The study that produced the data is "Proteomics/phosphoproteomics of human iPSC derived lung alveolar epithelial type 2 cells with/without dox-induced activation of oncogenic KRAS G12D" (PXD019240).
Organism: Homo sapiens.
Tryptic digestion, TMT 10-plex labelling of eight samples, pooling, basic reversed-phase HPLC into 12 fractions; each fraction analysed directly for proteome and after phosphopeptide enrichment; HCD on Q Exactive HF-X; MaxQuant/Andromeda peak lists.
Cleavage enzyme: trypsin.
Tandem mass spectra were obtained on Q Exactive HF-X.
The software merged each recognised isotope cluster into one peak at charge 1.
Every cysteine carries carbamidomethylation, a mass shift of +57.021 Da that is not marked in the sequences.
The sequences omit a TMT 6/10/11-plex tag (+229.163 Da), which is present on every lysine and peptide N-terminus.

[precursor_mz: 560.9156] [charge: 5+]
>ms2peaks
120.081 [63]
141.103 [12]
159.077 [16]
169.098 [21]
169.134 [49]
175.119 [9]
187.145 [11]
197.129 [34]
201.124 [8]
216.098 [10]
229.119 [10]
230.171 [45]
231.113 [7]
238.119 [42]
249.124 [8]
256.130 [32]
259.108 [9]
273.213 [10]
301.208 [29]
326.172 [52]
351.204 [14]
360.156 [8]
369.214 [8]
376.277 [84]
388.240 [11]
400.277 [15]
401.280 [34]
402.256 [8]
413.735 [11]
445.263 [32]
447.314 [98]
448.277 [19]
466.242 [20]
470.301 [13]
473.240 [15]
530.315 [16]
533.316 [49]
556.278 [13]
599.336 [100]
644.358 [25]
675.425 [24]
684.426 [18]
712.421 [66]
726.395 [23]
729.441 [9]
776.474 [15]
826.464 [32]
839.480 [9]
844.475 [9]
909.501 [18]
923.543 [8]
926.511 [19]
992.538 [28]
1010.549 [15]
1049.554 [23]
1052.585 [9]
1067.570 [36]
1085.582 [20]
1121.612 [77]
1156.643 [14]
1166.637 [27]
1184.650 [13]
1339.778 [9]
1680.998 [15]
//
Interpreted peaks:
376.277 y1 +K
447.314 y2 +A
675.425 y4 +ID
776.474 y5 +T
923.543 y6 +F
1052.585 y7 +E
301.208 b1 +A
388.240 b2 +S
445.263 b3 +G
599.336 b5 +PG
712.421 b6 +L
826.464 b7 +N
1085.582 b10 +TTG
1184.650 b11 +V
1121.612 y20-17(2+)
909.501 b8-18
1010.549 b9-18
1067.570 b10-18
1166.637 b11-18
273.213 a1
684.426 a6
141.103 PA-28 internal
159.077 TG internal
169.098 PA internal
169.134 VP-28 internal
197.129 VP internal
201.124 SL internal
216.098 NT internal
229.119 VE internal
231.113 FT-18 internal
238.119 PAS-18 internal
249.124 FT internal
256.130 PAS internal
326.172 PVE internal
369.214 PASL internal
473.240 PVEF internal
120.081 Imm-F
230.171 tag ion
Possible sequences: {"ASGPGLNTTGVPASLPVEFTIDAK": "secure"}
Monoisotopic mass: 2799.5424 Da | Mass error: -0.3 ppm | Cleavages seen: 14 of 23 | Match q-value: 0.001 | Protein match: Filamin-A (FLNA, P21333) | Protein's organism: Homo sapiens | Neutral mass: 2799.542 Da | Residues the ladder does not order: P4-G5, T8-G10, P12-V17, I21-D22